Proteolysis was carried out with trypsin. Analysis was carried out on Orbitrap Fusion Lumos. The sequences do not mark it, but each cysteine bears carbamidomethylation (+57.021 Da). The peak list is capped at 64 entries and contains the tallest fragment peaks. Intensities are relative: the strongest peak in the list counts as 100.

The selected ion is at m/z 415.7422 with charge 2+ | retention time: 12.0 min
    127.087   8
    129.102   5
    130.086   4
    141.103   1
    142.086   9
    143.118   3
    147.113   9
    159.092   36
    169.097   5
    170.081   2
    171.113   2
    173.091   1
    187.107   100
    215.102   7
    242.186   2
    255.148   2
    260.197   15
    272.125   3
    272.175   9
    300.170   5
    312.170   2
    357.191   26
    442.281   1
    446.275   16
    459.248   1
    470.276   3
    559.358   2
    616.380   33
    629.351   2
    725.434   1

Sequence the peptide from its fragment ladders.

Converting the precursor at m/z 415.7422 (2+) to neutral mass gives 829.470 Da.

Take water plus a proton (19.018) as the start and read the y series from the C-terminus:
y1 147.113: +128.095 = K
y2 260.197: +113.084 = L/I
y3 446.275: +186.078 = W
y4 559.358: +113.083 = L/I
y5 616.380: +57.022 = G
Last y -> MH+ (whole peptide): 214.10 = a gap that may be D + V (this step gives no order)

b ladder, read from the N-terminal end, beginning with a proton (1.007):
b2 215.102: +214.095 = a gap that may be D + V (this step gives no order)
b3 272.125: +57.023 = G

Combined: <214.095>GLWLK. These steps give only the mass of each gap. Read L as L or I.

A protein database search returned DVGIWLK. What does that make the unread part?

Gap 214.095 -> DV (214.095)
Whole peptide: calculated 829.470 Da, measured 829.470.

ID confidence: 0.99
Marked peaks: 129.102 y1-18; 130.086 y1-17; 143.118 int(GI-28); 147.113 y1; 159.092 imm(W); 171.113 int(GI); 187.107 a2; 215.102 b2; 242.186 y2-18; 260.197 y2; 272.125 b3; 272.175 int(IW-28); 300.170 int(IW); 357.191 int(GIW); 446.275 y3; 470.276 int(GIWL); 559.358 y4; 616.380 y5